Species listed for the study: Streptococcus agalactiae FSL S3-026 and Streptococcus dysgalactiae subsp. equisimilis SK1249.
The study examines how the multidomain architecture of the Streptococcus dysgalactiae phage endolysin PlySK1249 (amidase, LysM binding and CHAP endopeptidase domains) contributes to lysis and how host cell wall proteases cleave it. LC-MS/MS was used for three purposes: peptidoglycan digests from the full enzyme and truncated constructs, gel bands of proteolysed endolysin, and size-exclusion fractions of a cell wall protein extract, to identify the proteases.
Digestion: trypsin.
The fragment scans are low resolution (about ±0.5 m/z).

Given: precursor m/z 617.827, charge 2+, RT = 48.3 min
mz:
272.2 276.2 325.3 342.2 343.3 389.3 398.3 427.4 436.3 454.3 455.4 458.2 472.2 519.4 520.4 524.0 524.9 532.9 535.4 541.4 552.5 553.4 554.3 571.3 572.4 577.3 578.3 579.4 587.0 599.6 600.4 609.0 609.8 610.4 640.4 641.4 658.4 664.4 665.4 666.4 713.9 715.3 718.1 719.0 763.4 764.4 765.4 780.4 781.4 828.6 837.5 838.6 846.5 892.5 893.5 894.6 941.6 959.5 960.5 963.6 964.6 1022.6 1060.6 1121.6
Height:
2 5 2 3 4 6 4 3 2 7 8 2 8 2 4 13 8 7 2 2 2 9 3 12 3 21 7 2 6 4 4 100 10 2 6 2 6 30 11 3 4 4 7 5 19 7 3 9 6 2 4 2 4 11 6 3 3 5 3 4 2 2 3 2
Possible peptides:
* IGTAEVSGMITR: 99%
Modifications: none; Calculated mass: 1233.6387 Da; Intensity explained: 73%; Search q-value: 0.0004; Precursor neutral mass: 1233.639 Da; Residues the ladder does not order: G2-T3
Labelled peaks: 276.2 -> y2 | 389.3 -> y3 | 520.4 -> y4 | 577.3 -> y5 | 664.4 -> y6 | 763.4 -> y7 | 892.5 -> y8 | 963.6 -> y9 | 1121.6 -> y11 | 272.2 -> b3 | 343.3 -> b4 | 472.2 -> b5 | 571.3 -> b6 | 658.4 -> b7 | 715.3 -> b8 | 846.5 -> b9 | 959.5 -> b10 | 1060.6 -> b11 | 524.0 -> y10-H2O++ | 325.3 -> b4-H2O | 454.3 -> b5-H2O | 553.4 -> b6-H2O | 640.4 -> b7-H2O | 941.6 -> b10-H2O | 609.0 -> precursor-H2O++ | 554.3 -> b6-H2O M+1 | 572.4 -> b6 M+1 | 578.3 -> y5 M+1 | 641.4 -> b7-H2O M+1 | 665.4 -> y6 M+1 | 764.4 -> y7 M+1 | 893.5 -> y8 M+1 | 960.5 -> b10 M+1 | 964.6 -> y9 M+1